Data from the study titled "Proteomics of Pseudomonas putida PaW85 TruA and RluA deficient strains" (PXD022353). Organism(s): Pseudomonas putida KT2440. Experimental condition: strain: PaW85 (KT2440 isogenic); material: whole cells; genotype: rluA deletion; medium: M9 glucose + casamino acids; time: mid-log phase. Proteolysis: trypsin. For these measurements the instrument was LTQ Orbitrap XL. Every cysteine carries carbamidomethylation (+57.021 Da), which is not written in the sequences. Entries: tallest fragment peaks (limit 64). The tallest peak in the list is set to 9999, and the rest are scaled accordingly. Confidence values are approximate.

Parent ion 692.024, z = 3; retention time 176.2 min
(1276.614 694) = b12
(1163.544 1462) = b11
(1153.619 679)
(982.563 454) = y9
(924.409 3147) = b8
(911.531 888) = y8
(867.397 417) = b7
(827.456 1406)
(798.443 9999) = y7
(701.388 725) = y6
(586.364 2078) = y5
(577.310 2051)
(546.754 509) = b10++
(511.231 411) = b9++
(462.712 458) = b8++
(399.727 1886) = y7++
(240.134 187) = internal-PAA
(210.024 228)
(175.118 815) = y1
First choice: RAFNFCAGPAALPDAVLQR, confident, 99%
Monoisotopic mass: 2073.0578 Da; Intensity explained: 85%; Cleavages seen: 9 of 18; Taxon: Pseudomonas putida; Neutral mass: 2073.050 Da